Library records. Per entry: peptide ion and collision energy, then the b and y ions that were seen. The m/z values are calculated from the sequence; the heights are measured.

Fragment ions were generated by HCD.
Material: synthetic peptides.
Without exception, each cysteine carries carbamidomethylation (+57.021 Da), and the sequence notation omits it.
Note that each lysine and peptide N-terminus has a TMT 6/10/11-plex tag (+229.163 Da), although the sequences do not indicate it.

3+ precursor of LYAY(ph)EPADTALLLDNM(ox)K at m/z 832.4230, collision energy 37
343.254 13 b1
376.276 37 y1
433.236 3 y5 2+
506.318 10 b2
523.311 8 y2
577.355 18 b3
637.354 13 y3
752.381 19 y4
820.384 19 b4
865.465 19 y5
949.427 100 b5
978.549 7 y6
1117.517 18 b7
1232.544 8 b8

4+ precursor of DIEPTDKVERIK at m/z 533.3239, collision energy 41
323.234 26 y3 2+
345.197 37 b1
376.276 60 y1
410.948 100 y6 3+
437.290 8 y5 2+
449.290 5 y7 3+
458.281 53 b2
489.360 37 y2
515.324 71 y9 3+
547.979 20 b10 3+
558.338 16 y10 3+
585.673 2 b11 3+
587.324 82 b3
596.033 16 y11 3+
615.919 8 y6 2+
629.358 21 b7 2+
673.432 5 y7 2+
678.892 9 b8 2+
723.956 4 y8 2+
743.414 11 b9 2+
772.482 19 y9 2+
837.004 3 y10 2+
900.451 26 b6

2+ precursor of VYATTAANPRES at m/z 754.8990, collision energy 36
329.239 100 b1
391.194 2 y3
488.246 31 y4
492.302 38 b2
563.339 24 b3
602.289 6 y5
637.856 17 b10 2+
664.387 15 b4
673.326 7 y6
702.378 13 b11 2+
744.363 9 y7
765.434 13 b5
836.472 16 b6
845.411 10 y8
907.509 18 b7
946.459 14 y9
1017.496 16 y10
1021.552 21 b8
1180.559 34 y11

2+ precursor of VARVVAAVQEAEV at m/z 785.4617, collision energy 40
118.086 6 y1
247.129 2 y2
329.239 14 b1
400.276 4 b2
413.279 14 b6 2+
448.798 48 b7 2+
498.332 38 b8 2+
556.377 5 b3
562.361 99 b9 2+
626.882 100 b10 2+
655.445 3 b4
662.401 21 b11 2+
726.922 8 b12 2+
754.514 3 b5
825.551 11 b6
896.588 30 b7
995.656 25 b8
1123.715 11 b9
1241.685 3 y12
1252.757 10 b10